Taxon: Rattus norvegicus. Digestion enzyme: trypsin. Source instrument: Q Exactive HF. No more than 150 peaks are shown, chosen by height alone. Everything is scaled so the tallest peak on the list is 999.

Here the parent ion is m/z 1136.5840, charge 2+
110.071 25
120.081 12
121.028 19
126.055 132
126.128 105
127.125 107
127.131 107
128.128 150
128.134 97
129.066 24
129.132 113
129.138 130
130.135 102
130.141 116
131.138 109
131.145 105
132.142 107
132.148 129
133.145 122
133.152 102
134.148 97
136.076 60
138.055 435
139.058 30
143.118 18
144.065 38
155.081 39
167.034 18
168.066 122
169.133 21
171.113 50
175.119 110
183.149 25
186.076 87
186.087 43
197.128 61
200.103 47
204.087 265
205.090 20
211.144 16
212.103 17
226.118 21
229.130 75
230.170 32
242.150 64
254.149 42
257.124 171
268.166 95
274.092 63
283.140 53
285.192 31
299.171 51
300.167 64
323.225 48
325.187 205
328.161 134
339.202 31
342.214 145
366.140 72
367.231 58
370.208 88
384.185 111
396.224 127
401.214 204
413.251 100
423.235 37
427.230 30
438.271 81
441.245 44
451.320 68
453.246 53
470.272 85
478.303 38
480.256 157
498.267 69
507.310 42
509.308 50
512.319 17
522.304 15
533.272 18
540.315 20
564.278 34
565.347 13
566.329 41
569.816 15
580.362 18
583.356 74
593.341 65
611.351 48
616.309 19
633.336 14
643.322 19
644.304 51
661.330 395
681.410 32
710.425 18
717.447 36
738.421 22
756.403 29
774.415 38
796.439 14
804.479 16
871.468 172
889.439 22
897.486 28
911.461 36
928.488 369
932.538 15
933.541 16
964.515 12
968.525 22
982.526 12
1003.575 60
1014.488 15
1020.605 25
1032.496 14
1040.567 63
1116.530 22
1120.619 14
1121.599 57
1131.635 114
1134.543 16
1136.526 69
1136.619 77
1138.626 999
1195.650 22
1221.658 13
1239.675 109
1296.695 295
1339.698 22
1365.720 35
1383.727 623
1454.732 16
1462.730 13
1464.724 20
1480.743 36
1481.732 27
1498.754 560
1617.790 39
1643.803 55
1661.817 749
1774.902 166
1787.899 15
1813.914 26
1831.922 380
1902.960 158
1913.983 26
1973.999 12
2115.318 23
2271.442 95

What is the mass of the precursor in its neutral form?
Applying (m/z − 1.00728) × 2 yields 2271.153 Da.

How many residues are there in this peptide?
Residue count: 23.

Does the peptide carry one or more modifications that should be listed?
No, none to report.

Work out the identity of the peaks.
y1 +R (175.119), y3 +PE (401.214), y4 +Y (564.278), y5 +P (661.330), y7 +PL (871.468), y8 +G (928.488), y10 +PL (1138.626), y11 +T (1239.675), y12 +G (1296.695), y13 +S (1383.727), y15 +YD (1661.817), y16 +L (1774.902), y17 +G (1831.922), y18 +A (1902.960), y19 +A (1973.999), b2 +LG (171.113), b3 +A (242.150), b4 +G (299.171), b5 +A (370.208), b6 +A (441.245), b7 +G (498.267), b8 +L (611.351), b9 +Y (774.415), b10 +D (889.439), b13 +SGT (1134.543), b17 (1498.754), y3-NH3 (384.185), y5-H2O (643.322), y5-NH3 (644.304), y8-NH3 (911.461), y10-H2O (1120.619), y10-NH3 (1121.599), y11-H2O (1221.658), y13-H2O (1365.720), y15-H2O (1643.803), y17-H2O (1813.914), b6-H2O (423.235), b7-H2O (480.256), b8-H2O (593.341), b9-H2O (756.403), b13-H2O (1116.530), b17-H2O (1480.743), a2 (143.118), a5 (342.214), a6 (413.251), a7 (470.272), a8 (583.356), int(GA) (129.066), int(GP) (155.081), int(PL-CO) (183.149), int(GAG) (186.087), int(AGA) (200.103), int(PL) (211.144), int(GAGA) (257.124), int(PLG) (268.166), int(PLGPL) (478.303), imm Y (136.076), reporter (126.128), reporter (127.125), reporter (127.131), reporter (128.128), reporter (128.134), reporter (129.132), reporter (129.138), reporter (130.135), reporter (130.141), reporter (131.138), reporter (131.145), reporter (132.142), reporter (132.148), reporter (133.145), reporter (133.152), reporter (134.148)

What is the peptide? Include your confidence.
LGAGAAGLYDSGTPLGPLPYPER (0.99)

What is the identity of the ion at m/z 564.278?
m/z 564.278 corresponds to y4, i.e. the last 4 residues (YPER), charge 1+.

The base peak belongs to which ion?
You are looking at y10 at m/z 1138.626, which corresponds to the last 10 residues (PLGPLPYPER), charge 1+.